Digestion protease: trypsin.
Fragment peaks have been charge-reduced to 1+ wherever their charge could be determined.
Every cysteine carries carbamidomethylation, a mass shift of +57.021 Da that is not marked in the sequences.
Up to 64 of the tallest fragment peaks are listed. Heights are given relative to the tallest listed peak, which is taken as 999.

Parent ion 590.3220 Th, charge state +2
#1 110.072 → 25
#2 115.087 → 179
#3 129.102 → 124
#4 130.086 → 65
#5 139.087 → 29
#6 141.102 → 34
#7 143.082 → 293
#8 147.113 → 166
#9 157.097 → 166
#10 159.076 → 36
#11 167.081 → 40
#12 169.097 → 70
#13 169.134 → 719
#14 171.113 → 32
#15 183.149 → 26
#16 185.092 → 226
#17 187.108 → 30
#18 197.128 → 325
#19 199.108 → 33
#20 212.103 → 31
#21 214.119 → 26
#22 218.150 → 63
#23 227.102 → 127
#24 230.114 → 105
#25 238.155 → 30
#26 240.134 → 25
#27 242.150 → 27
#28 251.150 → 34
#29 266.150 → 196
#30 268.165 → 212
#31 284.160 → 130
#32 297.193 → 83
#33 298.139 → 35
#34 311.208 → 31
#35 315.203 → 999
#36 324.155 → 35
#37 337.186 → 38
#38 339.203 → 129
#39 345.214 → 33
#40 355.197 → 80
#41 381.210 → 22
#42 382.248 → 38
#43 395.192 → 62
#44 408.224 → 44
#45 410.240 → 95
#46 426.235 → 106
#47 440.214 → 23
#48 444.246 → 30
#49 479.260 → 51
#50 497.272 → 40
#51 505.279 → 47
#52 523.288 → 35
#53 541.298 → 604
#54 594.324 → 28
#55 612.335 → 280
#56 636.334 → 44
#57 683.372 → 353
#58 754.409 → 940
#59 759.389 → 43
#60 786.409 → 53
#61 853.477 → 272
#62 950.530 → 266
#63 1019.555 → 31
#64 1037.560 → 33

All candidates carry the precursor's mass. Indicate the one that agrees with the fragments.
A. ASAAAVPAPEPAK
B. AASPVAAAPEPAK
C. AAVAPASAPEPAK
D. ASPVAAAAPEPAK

It is B, AASPVAAAPEPAK.

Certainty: 99%
Fragment annotation: 115.087: a2, 129.102: y1-H2O, 130.086: y1-NH3, 141.102: AP-CO internal, 143.082: b2, 147.113: y1, 157.097: SP-CO internal, 159.076: AS internal, 167.081: SP-H2O internal, 169.097: AP internal, 169.134: PV-CO internal, 171.113: VA internal, 185.092: SP internal, 197.128: PV internal, 199.108: PE-CO internal, 212.103: b3-H2O, 214.119: AAA internal, 218.150: y2, 227.102: PE internal, 230.114: b3, 240.134: AAP internal, 242.150: VAA internal, 266.150: SPV-H2O internal, 268.165: PVA internal, 284.160: SPV internal, 297.193: y3-H2O, 298.139: APE internal, 315.203: y3, 324.155: PEP internal, 339.203: PVAA internal, 355.197: ASPV internal, 395.192: APEP internal, 408.224: b5-H2O, 410.240: PVAAA internal, 426.235: b5, 444.246: y4, 479.260: b6-H2O, 497.272: b6, 523.288: y5-H2O, 541.298: y5, 594.324: y6-H2O, 612.335: y6, 683.372: y7, 754.409: y8, 853.477: y9, 950.530: y10, 1019.555: y11-H2O, 1037.560: y11